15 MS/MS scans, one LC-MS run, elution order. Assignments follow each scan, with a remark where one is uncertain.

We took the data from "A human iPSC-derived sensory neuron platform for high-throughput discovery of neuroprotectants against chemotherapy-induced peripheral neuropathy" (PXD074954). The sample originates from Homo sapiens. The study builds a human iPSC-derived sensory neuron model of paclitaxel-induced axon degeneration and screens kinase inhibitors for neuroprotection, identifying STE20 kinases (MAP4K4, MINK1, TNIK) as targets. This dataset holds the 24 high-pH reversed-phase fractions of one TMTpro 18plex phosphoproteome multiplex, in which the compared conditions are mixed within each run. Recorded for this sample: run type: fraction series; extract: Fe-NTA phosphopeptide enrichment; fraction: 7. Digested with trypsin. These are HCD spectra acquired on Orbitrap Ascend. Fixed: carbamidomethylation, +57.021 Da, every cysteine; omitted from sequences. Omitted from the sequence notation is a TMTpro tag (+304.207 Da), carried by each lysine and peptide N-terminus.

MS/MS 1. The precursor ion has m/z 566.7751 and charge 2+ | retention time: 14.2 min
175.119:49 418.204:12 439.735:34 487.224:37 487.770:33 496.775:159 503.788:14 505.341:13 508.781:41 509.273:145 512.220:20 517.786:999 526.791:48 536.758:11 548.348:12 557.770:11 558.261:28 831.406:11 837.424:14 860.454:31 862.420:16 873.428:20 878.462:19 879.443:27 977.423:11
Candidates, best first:
- SRS[Phospho]AGDR, probability 0.45
- anything else, probability 0.55
Fragment annotation:
175.12: y1
418.20: y4
548.35: b2
487.22: y5-H3PO4
860.45: b6-H3PO4
517.79: prec-H3PO4²⁺
557.77: prec-H2O²⁺
558.26: prec-NH3²⁺

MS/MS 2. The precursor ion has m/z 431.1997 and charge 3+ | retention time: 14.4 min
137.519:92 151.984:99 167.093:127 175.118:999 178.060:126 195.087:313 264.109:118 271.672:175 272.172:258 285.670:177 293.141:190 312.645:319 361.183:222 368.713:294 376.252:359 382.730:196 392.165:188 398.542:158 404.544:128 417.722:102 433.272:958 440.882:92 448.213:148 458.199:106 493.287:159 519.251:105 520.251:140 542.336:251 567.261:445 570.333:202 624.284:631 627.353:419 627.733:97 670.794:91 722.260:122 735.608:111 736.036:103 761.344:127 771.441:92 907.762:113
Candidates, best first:
- AGHGHS[Phospho]ADR, probability 0.75
- anything else, probability 0.25
Fragment annotation:
175.12: y1
361.18: y3
722.26: y6
376.25: b1
433.27: b2
570.33: b3
285.67: b3²⁺
627.35: b4
567.26: y5-H3PO4
624.28: y6-H3PO4
312.65: y6-H3PO4²⁺
761.34: y7-H3PO4
542.34: a3
398.54: prec-H3PO4³⁺
167.09: int(GH-CO)
195.09: int(GH)

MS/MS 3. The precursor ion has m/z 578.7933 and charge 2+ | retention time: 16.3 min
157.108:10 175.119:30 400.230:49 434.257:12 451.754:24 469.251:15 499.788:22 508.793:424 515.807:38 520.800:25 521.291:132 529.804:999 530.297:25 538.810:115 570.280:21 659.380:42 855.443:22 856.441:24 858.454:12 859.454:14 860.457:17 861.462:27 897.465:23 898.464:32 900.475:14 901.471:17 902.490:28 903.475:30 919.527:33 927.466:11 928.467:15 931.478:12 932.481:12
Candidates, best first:
- ERPAS[Phospho]GR, probability 0.40
- anything else, probability 0.60
Fragment annotation:
175.12: y1
434.26: b1
157.11: y1-H2O
469.25: y5-H3PO4
529.80: prec-H3PO4²⁺
570.28: prec-NH3²⁺

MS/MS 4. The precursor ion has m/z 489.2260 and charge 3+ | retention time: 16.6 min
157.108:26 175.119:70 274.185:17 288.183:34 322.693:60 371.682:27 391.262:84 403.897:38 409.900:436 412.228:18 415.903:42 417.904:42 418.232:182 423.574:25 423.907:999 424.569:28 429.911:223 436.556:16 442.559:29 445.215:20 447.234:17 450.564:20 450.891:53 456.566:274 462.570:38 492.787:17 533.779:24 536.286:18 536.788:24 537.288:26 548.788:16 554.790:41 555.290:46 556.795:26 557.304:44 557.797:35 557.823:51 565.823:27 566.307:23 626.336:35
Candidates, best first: not identified

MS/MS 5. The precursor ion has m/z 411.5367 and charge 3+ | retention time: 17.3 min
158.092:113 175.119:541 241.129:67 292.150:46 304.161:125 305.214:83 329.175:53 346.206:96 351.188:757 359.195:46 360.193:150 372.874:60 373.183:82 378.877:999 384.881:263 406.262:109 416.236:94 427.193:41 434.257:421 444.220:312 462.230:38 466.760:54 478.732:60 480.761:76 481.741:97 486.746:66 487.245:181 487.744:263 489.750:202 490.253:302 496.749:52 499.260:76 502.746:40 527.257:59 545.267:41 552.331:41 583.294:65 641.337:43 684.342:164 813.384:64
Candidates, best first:
- ETRAS[Phospho]ER, probability 0.85
- anything else, probability 0.15
Calculated monoisotopic mass: 1231.5883 Da
Fragment annotation:
175.12: y1
304.16: y2
434.26: b1
346.21: b3²⁺
158.09: y1-NH3
373.18: y3-H3PO4
444.22: y4-H3PO4
351.19: y6-H3PO4²⁺
416.24: b5-H3PO4²⁺
480.76: b6-H3PO4²⁺
406.26: a1
378.88: prec-H3PO4³⁺
305.21: tag ion

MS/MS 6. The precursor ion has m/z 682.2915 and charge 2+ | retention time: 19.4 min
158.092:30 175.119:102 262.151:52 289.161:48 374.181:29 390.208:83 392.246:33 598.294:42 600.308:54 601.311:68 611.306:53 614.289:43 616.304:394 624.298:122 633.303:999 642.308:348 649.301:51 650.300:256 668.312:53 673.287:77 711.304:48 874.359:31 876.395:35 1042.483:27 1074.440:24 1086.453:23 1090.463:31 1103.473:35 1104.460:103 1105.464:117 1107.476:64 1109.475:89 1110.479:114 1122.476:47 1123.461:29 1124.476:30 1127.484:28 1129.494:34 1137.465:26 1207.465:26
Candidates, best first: unassigned

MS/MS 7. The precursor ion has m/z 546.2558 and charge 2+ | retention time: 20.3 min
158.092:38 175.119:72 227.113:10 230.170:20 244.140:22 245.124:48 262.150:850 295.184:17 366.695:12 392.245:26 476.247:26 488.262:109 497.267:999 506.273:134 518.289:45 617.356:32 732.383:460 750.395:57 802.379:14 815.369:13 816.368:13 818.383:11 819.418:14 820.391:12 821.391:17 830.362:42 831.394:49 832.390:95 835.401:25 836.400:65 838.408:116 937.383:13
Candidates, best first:
- SGS[Phospho]VDSR, probability 0.90
Calculated monoisotopic mass: 1090.4981 Da
Fragment annotation:
175.12: y1
262.15: y2
476.25: y4
392.25: b1
830.36: b5
158.09: y1-NH3
244.14: y2-H2O
245.12: y2-NH3
518.29: b3-H3PO4
617.36: b4-H3PO4
732.38: b5-H3PO4
819.42: b6-H3PO4
497.27: prec-H3PO4²⁺

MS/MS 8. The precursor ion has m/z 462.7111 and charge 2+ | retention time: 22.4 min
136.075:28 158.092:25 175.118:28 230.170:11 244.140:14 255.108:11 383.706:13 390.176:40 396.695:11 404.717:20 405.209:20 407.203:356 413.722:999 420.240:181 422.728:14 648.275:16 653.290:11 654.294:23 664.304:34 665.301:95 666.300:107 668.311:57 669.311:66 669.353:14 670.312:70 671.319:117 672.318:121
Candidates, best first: unidentified

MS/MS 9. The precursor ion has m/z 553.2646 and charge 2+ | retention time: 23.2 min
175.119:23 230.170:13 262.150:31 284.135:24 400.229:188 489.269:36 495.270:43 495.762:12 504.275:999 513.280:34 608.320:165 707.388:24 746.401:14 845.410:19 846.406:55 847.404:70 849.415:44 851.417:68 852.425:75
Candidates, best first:
- STDVGS[Phospho]R, probability 0.45
- anything else, probability 0.55
Fragment annotation:
175.12: y1
608.32: b3
707.39: b4
400.23: y4-H3PO4
746.40: b5-H2O
504.28: prec-H3PO4²⁺

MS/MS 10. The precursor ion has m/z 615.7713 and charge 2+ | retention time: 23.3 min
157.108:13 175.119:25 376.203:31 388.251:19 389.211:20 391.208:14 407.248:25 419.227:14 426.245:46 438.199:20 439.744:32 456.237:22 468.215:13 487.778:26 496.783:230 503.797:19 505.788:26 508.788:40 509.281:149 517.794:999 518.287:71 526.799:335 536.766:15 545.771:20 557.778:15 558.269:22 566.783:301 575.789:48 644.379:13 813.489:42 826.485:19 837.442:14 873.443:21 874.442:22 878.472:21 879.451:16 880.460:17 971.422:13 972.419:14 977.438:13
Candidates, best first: no peptide assigned

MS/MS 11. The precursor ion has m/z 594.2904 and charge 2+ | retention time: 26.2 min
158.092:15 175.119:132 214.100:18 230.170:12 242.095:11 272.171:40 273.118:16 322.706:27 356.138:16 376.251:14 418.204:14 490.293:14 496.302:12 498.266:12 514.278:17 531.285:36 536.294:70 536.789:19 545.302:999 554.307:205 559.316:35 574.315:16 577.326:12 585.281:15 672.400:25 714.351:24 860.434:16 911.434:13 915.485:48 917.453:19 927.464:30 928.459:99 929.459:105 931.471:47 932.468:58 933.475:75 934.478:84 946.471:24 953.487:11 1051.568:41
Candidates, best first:
- ANS[Phospho]LQDR, probability 0.90
Calculated monoisotopic mass: 1186.5668 Da
Fragment annotation:
175.12: y1
418.20: y3
531.29: y4
376.25: b1
490.29: b2
158.09: y1-NH3
273.12: y2-NH3
714.35: y6-H3PO4
559.32: b3-H3PO4
672.40: b4-H3PO4
915.49: b6-H3PO4
545.30: prec-H3PO4²⁺
585.28: prec-H2O²⁺

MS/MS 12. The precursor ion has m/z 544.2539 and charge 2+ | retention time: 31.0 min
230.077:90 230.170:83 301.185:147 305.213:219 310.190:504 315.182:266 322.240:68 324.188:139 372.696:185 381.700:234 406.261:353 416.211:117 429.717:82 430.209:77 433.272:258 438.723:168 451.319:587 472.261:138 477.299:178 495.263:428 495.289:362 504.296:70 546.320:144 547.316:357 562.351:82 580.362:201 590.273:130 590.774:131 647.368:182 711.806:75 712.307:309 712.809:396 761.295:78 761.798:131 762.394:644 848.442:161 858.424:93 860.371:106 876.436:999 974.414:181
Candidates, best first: no reliable match

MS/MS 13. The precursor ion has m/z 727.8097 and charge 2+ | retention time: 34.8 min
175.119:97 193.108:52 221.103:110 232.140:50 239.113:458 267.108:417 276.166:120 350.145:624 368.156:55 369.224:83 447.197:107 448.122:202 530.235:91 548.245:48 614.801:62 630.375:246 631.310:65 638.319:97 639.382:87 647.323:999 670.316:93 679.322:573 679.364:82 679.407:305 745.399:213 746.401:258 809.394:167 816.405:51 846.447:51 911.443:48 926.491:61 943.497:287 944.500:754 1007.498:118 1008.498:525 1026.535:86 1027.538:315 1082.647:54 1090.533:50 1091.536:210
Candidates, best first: unidentified

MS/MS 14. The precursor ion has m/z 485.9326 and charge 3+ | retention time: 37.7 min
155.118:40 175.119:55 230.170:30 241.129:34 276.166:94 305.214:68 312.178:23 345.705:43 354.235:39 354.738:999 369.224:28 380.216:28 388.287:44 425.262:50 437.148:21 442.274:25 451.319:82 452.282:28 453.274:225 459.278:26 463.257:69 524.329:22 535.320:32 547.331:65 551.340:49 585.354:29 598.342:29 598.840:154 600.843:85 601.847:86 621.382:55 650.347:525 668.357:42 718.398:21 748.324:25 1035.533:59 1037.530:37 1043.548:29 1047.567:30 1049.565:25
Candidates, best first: not identified

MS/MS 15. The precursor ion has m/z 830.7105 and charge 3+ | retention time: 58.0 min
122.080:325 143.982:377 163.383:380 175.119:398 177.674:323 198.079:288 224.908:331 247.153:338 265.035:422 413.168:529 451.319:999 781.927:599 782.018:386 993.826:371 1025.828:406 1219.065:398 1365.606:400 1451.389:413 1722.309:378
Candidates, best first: no peptide assigned